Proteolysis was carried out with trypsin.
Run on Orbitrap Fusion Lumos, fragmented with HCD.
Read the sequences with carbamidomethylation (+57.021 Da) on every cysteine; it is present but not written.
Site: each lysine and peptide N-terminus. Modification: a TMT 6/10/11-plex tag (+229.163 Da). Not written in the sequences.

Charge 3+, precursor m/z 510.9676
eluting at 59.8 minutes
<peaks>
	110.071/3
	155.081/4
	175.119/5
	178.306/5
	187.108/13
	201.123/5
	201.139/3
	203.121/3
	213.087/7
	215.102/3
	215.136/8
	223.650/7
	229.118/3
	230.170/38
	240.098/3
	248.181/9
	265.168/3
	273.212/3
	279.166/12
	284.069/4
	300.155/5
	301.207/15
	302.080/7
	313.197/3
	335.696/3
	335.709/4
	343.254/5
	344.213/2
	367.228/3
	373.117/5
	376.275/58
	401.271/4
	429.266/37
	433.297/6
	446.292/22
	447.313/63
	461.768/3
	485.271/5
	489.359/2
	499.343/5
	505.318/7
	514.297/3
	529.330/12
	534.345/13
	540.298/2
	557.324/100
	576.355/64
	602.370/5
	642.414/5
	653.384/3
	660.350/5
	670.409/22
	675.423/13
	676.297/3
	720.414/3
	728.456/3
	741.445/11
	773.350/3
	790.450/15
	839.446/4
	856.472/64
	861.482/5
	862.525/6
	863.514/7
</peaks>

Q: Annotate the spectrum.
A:
| m/z | ion |
|---|---|
| 376.275 | y1 +K |
| 447.313 | y2 +A |
| 576.355 | y3 +E |
| 675.423 | y4 +V |
| 790.450 | y5 +D |
| 861.482 | y6 +A |
| 301.207 | b1 +A |
| 429.266 | b2 +Q |
| 557.324 | b3 +Q |
| 670.409 | b4 +L |
| 741.445 | b5 +A |
| 856.472 | b6 +D |
| 540.298 | b3-NH3 |
| 653.384 | b4-NH3 |
| 839.446 | b6-NH3 |
| 273.212 | a1 |
| 401.271 | a2 |
| 529.330 | a3 |
| 642.414 | a4 |
| 187.108 | internal-DV-CO |
| 201.123 | internal-VE-CO |
| 215.102 | internal-DV |
| 229.118 | internal-VE |
| 300.155 | internal-LAD |
| 230.170 | intact tag |

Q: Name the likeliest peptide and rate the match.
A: AQQLADVEAK
Confidence: firm
Other candidates: none in contention

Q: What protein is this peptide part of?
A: Major vault protein (Mvp, Q9EQK5), residues 784 to 793.